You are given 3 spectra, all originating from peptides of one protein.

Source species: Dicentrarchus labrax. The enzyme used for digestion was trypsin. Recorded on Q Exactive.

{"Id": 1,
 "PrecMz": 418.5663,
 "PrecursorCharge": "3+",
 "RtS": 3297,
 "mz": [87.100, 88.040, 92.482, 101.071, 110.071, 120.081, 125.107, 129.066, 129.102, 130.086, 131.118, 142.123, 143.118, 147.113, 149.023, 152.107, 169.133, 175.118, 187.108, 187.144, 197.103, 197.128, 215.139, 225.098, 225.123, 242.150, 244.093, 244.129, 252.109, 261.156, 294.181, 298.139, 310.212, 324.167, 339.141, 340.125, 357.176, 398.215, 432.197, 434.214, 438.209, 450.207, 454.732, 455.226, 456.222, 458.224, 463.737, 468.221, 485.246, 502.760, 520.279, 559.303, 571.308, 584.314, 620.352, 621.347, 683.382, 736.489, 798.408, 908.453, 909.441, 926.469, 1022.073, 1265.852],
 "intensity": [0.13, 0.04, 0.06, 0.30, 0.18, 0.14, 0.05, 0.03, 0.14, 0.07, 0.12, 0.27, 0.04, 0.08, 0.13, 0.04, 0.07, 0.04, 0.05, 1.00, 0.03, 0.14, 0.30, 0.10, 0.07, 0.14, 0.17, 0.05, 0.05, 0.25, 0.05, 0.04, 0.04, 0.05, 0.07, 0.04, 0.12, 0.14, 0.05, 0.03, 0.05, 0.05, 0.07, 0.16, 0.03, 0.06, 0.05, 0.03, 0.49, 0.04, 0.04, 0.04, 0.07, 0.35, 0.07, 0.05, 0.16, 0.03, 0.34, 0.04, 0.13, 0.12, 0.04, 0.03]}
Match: ITLQDVVSHNK
Certainty: near certain, 99%
Fragment annotation:
187.144,a2
485.246,y4
584.314,y5
798.408,y7
215.139,b2
101.071,imm. Q
261.156,y2
110.071,imm. H
244.093,int QD
683.382,y6
455.226,y8-NH3 2+
398.215,y3
197.128,b2-H2O
242.150,int LQ
129.102,y1-H2O
909.441,y8-NH3
357.176,int LQD
926.469,y8
225.098,int SH
147.113,y1
571.308,b5
339.141,int SHN
454.732,y8-H2O 2+
130.086,y1-NH3
458.224,int TLQD
244.129,y2-NH3
187.108,int VS
252.109,int HN
438.209,int VSHN
463.737,y8 2+
324.167,int VSH
88.040,imm. D
310.212,b3-H2O
520.279,y9 2+
908.453,y8-H2O
197.103,int SH-CO
468.221,y4-NH3

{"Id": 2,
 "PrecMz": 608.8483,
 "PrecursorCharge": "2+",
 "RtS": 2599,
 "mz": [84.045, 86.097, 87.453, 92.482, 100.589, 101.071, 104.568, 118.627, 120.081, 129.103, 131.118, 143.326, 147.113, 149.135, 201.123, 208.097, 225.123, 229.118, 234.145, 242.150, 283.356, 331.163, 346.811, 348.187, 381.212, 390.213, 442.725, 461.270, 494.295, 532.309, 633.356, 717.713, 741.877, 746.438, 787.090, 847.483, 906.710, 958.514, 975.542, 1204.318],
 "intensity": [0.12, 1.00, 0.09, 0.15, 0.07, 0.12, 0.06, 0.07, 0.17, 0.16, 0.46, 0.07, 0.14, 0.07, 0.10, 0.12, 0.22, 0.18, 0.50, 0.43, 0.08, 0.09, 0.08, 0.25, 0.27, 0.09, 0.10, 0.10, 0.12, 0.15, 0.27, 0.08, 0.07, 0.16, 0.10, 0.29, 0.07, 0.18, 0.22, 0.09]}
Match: LQQTLTALNSK
Certainty: near certain, 99%
Fragment annotation:
86.097,imm. L/I
234.145,y2
242.150,b2
847.483,y8
633.356,y6
348.187,y3
975.542,y9
225.123,b2-NH3
958.514,y9-NH3
746.438,y7
129.103,y1-H2O
532.309,y5
147.113,y1
101.071,imm. Q
84.045,imm. Q-NH3
461.270,y4
331.163,y3-NH3

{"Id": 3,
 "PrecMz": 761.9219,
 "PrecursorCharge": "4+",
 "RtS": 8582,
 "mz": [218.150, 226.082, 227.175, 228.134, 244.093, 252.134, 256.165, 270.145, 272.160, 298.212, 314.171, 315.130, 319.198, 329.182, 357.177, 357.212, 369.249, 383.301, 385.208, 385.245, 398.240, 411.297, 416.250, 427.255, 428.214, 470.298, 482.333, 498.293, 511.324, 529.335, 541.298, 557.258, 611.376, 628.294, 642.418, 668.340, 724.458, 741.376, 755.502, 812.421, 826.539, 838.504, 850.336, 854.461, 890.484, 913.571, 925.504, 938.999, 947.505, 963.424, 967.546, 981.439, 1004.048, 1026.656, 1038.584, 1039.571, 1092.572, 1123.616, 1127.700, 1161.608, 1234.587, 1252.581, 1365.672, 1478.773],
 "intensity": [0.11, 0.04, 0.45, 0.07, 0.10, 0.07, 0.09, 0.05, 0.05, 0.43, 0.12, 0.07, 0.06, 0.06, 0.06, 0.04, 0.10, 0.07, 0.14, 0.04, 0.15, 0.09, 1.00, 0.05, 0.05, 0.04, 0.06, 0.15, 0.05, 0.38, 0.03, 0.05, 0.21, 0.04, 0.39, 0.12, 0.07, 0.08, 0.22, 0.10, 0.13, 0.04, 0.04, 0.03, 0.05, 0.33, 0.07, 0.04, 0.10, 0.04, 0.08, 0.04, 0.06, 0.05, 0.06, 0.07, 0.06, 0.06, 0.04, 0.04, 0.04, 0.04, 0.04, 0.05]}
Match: IIAIAEINEALNSGDHQQTLSALLLPTAK
Certainty: near certain, 99%
Fragment annotation:
416.250,y4
227.175,b2
298.212,b3
642.418,y6
529.335,y5
913.571,y9
755.502,y7
611.376,b6
398.240,y4-H2O
385.208,int AIAE
826.539,y8
314.171,int IAE
218.150,y2
369.249,y7-H2O 2+
947.505,y18 2+
244.093,int NE
256.165,y5-H2O 2+
411.297,b4
967.546,b9
383.301,a4
1039.571,y20 2+
315.130,int NEA
724.458,b7
228.134,int IN
252.134,int PTA-H2O
319.198,y3
1038.584,b10
1004.048,y19 2+
482.333,b5
357.177,int EIN
890.484,y17 2+
272.160,int LSA
1026.656,y10
428.214,int AEIN
270.145,int PTA
427.255,int IAEI
511.324,y5-H2O
1127.700,y11
226.082,int NE-H2O
385.245,int LSAL
838.504,b8
938.999,y18-NH3 2+

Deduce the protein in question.
IQ motif containing GTPase activating protein 2 (iqgap2, A0A8C4IQQ0).